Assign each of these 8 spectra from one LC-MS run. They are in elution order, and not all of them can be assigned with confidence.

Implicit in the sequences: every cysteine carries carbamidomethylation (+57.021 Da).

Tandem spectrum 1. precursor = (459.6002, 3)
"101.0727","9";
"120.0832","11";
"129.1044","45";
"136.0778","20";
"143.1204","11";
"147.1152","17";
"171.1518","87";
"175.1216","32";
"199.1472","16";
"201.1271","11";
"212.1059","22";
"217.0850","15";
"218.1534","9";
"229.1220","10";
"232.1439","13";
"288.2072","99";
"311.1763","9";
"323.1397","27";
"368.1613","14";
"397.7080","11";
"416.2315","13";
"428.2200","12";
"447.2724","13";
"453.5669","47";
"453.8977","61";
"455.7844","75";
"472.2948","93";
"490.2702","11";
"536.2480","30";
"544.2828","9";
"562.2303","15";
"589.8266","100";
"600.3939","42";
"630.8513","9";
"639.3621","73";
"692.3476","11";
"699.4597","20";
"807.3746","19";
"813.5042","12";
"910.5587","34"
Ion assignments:
175.12	y1
472.29	y4
600.39	y5
699.46	y6
813.50	y7
910.56	y8
455.78	y8^2
589.83	y11^2
639.36	y12^2
199.15	b2
447.27	y8-17^2
630.85	y12-17^2
171.15	a2
201.13	int. VT
212.11	int. PN
311.18	int. PNV
368.16	int. VNGN(-nh3)
Suggested sequence: VVNGN(-nh3)PNVKPVTR
Match confidence: unlikely, 35%
Other candidates: VVN(-nh3)GNPNVKPVTR (unlikely, 35%); something unlisted (unlikely, 30%)
The site of the modification is ambiguous.

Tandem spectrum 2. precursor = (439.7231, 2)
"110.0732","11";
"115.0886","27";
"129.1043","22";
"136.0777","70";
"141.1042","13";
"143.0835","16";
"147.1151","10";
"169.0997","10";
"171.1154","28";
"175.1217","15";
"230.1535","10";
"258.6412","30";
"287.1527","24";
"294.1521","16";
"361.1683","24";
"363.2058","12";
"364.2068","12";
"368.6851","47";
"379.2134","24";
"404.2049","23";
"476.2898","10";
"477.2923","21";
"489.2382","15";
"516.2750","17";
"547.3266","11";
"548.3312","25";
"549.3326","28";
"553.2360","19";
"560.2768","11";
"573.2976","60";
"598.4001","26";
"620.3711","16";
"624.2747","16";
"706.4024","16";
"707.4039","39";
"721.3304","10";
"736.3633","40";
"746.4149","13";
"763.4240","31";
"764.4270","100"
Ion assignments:
175.12	y1
379.21	y3
516.28	y4
258.64	y4^2
573.30	y5
287.15	y5^2
736.36	y6
368.69	y6^2
404.20	y7^2
143.08	b2
115.09	a2
110.07	immonium H
136.08	immonium Y
Suggested sequence: AAYGHFGR
Match confidence: confident, 99%
Other candidates: n/a
Bond coverage: 6 of 7
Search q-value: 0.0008
Stretches of unproven order: F6-G7

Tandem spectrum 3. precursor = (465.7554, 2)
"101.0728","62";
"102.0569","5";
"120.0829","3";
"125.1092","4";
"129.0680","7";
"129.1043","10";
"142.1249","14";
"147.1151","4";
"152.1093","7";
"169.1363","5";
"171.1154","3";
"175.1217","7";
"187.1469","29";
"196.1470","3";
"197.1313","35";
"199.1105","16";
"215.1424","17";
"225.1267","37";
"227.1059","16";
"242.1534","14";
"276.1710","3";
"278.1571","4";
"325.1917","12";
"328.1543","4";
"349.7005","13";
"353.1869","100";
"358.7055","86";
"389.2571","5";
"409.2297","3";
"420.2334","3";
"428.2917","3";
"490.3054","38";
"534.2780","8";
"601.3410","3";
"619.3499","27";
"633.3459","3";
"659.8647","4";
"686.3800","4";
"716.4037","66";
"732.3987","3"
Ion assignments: nothing assigned
Suggested sequence: unknown

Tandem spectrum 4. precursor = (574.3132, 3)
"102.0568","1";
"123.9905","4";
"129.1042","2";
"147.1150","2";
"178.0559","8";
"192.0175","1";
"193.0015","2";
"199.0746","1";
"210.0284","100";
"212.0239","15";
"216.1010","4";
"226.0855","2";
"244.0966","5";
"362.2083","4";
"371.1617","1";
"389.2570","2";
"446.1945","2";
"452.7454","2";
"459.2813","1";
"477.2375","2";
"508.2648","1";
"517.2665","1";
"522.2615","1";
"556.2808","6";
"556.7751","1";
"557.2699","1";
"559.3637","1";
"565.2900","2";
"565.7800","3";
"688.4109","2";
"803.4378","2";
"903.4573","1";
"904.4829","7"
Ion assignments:
147.12	y1
903.46	y9
Suggested sequence: TKIVCTIGPASESVEK at M+2
Match confidence: possible, 45%
Other candidates: something unlisted (possible, 55%)

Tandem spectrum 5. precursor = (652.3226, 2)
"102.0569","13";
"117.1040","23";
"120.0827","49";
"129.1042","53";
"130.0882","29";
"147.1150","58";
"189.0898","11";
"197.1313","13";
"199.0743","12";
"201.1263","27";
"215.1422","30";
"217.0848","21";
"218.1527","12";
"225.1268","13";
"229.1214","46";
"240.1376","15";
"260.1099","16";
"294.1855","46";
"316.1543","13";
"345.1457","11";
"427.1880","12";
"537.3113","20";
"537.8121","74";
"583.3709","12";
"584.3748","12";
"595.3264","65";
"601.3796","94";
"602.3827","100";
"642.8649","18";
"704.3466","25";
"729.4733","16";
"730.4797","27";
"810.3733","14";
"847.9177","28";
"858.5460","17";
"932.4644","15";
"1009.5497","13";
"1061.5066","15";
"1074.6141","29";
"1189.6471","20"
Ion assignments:
147.12	y1
704.35	y6
932.46	y8
1061.51	y9
130.09	y1-17
225.13	b2-18
102.06	a1
215.14	a2
Suggested sequence: ELEDLAEYHGK
Match confidence: possible, 45%
Other candidates: something unlisted (possible, 55%)

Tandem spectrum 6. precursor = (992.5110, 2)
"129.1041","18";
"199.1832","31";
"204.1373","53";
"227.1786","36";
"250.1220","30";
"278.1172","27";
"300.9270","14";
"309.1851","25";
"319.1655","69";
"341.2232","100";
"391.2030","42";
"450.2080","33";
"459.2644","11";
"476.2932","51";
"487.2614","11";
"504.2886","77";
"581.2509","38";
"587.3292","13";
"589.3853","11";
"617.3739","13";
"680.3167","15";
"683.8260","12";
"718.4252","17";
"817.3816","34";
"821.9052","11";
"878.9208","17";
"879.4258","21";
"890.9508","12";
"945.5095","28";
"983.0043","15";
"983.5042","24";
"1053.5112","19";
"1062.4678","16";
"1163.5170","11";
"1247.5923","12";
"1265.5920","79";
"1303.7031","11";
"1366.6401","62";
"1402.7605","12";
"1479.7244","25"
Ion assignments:
204.14	y2
319.17	y3
450.21	y4
581.25	y5
680.32	y6
817.38	y7
1053.51	y9
1265.59	y11
1366.64	y12
683.83	y12^2
1479.72	y13
821.91	y14^2
878.92	y15^2
227.18	b2
341.22	b3
504.29	b4
617.37	b5
718.43	b6
1303.70	b11
1402.76	b12
129.10	y1-18
1247.59	y11-18
487.26	b4-17
199.18	a2
476.29	a4
983.00	p-18^2
983.50	p-17^2
250.12	int. NY-28
278.12	int. NY
391.20	int. LNY
879.43	y15^2 isotope
Suggested sequence: LLNYITPDHVHVMMN(deam)GK at M+1
Match confidence: probable, 90%
Other candidates: n/a
Bond coverage: 12 of 16
Source protein: Fe-S cluster assembly ATPase SufC (sufC, A0A291KH10)
Organism: Brochothrix thermosphacta
Stretches of unproven order: P7-D8, H9-V10, G16-K17

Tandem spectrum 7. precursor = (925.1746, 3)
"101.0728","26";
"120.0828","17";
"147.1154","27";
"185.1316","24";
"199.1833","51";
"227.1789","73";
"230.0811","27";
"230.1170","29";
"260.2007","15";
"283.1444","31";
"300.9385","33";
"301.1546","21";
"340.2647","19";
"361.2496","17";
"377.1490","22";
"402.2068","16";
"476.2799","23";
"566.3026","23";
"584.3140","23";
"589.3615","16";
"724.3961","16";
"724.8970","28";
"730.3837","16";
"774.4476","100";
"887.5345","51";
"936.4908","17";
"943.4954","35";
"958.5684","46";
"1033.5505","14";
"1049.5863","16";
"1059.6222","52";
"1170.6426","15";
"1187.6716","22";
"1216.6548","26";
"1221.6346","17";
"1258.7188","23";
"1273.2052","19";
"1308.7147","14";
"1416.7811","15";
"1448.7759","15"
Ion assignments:
147.12	y1
260.20	y2
361.25	y3
476.28	y4
589.36	y5
774.45	y7
887.53	y8
958.57	y9
1059.62	y10
1187.67	y11
1258.72	y12
1416.78	y14
301.15	b3
402.21	b4
730.38	b7
943.50	b9
1170.64	y11-17
283.14	b3-18
584.31	b6-18
185.13	int. AL
230.12	int. TQ
101.07	immonium Q
Suggested sequence: ATQTSLQNVATQLSAAQTALGQLDTLK at M+1
Match confidence: probable, 90%
Other candidates: ATQTSLQNVATQ(deam)LSAAQTALGQLDTLK (unlikely, 10%)
The extra dalton could be deamidation or an isotope peak.
Bond coverage: 16 of 26
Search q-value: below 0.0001
Stretches of unproven order: A1-Q3, S5-Q7, N8-V9, A10-L13, S14-A15, G21-Q22

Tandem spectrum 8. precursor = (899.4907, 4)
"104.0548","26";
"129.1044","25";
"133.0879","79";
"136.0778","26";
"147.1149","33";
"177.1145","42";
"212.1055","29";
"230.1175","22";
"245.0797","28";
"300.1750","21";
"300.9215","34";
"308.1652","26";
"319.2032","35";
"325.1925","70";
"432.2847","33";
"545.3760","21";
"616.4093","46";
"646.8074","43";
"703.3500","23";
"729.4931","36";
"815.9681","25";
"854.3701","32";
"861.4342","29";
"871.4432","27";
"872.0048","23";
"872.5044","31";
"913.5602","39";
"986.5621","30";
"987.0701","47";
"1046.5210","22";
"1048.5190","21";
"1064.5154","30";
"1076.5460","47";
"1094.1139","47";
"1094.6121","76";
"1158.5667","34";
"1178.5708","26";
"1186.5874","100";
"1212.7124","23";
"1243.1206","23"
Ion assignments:
147.11	y1
319.20	y3
432.28	y4
545.38	y5
616.41	y6
729.49	y7
872.00	y16^2
986.56	y18^2
1094.11	y20^2
245.08	b2
854.37	b7
1064.52	b9
1178.57	b10
646.81	b11^2
703.35	b12^2
861.43	b15^2
129.10	y1-18
1046.52	b9-18
325.19	int. PLN
872.50	y16^2 isotope
987.07	y18^2 isotope
1094.61	y20^2 isotope
Suggested sequence: EDVPHFEPLNNLSQTQLADKTQDELLAILTAK at M+3
Match confidence: probable, 85%
Other candidates: something unlisted (unlikely, 15%)
Bond coverage: 15 of 31
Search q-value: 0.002
Stretches of unproven order: E1-D2, V3-E7, P8-L9, S13-Q14, L17-L25, T30-A31

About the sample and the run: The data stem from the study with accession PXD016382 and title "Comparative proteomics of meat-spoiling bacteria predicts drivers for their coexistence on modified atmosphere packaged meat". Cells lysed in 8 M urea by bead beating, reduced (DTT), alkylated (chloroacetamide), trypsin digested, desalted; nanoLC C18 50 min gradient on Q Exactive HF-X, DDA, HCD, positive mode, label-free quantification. Conditions of this sample: material: bacterial cells; medium: meat simulation medium; time: exponential growth phase. Digestion was done with trypsin. The spectra come from Q Exactive HF-X, and fragmentation was by HCD.